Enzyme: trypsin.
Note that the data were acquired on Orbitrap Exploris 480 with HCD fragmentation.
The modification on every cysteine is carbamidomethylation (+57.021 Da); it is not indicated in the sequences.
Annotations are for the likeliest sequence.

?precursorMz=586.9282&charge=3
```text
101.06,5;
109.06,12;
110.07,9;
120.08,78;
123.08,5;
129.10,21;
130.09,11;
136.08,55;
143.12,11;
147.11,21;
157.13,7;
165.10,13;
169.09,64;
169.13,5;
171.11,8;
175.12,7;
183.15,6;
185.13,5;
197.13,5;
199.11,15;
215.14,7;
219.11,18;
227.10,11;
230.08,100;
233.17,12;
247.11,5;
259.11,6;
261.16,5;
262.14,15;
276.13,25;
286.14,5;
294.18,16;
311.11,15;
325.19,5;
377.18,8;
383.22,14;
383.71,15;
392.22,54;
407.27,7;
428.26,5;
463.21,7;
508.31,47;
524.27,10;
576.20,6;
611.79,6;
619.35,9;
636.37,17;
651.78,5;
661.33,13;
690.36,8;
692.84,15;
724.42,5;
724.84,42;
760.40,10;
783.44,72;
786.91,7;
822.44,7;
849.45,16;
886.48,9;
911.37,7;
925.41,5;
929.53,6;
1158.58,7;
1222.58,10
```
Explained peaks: 147.11 is y1 +K, 262.14 is y2 +D, 524.27 is y4 +YV, 661.33 is y5 +H, 760.40 is y6 +V, 1222.58 is y10, 611.79 is y10++, 724.84 is y12++ +PE, 311.11 is b2 +YM(ox), 129.10 is y1-H2O, 130.09 is y1-NH3, 1158.58 is y10-CH4SO, 692.84 is y12-CH4SO++, 247.11 is b2-CH4SO, 576.20 is int(PESM(ox)D), 110.07 is immonium H, 136.08 is immonium Y
Rank 1: YM(ox)PESM(ox)DIVHYVDK (99%)
Formula: C77H115N17O26S2; Precursor error: -0.7 ppm; Cleavages seen: 7 of 13